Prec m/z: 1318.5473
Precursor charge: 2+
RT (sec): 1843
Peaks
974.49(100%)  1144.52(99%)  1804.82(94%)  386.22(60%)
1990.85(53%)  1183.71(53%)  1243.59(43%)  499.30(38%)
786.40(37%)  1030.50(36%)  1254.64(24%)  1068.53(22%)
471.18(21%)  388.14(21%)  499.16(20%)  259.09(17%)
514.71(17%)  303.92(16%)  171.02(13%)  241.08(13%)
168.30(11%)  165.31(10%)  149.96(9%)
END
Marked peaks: 386.22 [y4+]; 499.30 [y5+]; 786.40 [y8+]; 1030.50 [y10+]; 1144.52 [y11+]; 1243.59 [y12+]; 1804.82 [y19+]; 1990.85 [y21+]; 259.09 [b2+]; 388.14 [b3+]; 241.08 [b2-H2O+]; 499.16 [b4-H2O+]
Hits:
- EEEEEGEGGGGGEFVNEDTGEIGGPR (confidence 0.90)
PTMs: none; Elemental formula: C106H158N30O49; Monoisotopic mass: 2635.0794 Da; Precursor error: +0.2 ppm; Bonds covered: 10 of 25; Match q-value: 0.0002; Order not shown by the fragments: G6-E7, G8-F14, E17-D18, T19-E21, G23-R26

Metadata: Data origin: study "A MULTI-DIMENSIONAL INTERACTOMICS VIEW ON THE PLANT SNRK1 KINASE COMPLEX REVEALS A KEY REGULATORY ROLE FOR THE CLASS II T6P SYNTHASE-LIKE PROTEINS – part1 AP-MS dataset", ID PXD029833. Sample source (organism): Arabidopsis thaliana. The proteins had been digested by trypsin.